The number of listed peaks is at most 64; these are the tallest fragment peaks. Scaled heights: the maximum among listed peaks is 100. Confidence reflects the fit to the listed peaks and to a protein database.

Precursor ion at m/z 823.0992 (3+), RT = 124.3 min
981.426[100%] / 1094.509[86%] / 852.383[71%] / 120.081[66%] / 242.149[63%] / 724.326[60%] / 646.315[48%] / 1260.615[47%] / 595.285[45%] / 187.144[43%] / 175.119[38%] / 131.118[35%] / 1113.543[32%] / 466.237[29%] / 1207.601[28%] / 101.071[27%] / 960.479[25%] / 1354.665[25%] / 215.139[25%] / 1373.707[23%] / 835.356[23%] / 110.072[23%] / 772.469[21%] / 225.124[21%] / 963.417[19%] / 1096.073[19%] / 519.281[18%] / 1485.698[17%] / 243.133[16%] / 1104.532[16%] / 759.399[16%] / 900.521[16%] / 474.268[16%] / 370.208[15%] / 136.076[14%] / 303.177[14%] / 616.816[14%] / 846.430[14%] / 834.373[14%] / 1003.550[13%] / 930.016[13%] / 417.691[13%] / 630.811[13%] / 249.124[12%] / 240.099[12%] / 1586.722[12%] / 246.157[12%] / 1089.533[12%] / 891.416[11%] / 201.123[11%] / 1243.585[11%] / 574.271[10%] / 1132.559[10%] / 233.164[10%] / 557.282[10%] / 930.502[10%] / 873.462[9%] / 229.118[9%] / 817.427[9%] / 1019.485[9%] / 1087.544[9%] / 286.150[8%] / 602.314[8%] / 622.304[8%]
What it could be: {"FENAFLSHVISQH(cam)QSLLGNIR": "less likely", "FENAFLSH(cam)VISQHQSLLGNIR": "less likely"}
The peaks do not settle the modification site.
Observed mass: 2466.276 Da
Marked peaks for the first candidate: 101.071 immonium Q | 110.072 immonium H | 120.081 immonium F | 175.119 y1 | 249.124 a2 | 772.469 y7 | 817.427 precursor-17(3+) | 873.462 y15(2+) | 900.521 y8 | 930.016 y16(2+) | 1003.550 y17(2+) | 1096.073 y19(2+) | 1373.707 b12

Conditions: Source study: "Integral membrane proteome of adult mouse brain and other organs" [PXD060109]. This sample is of Mus musculus origin. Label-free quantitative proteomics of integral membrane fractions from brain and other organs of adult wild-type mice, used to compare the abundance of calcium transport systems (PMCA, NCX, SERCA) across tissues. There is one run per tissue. Recorded for this sample: genotype: wild type; material: bladder; extract: integral membrane fraction (carbonate-extracted); time: adult. Digest: trypsin.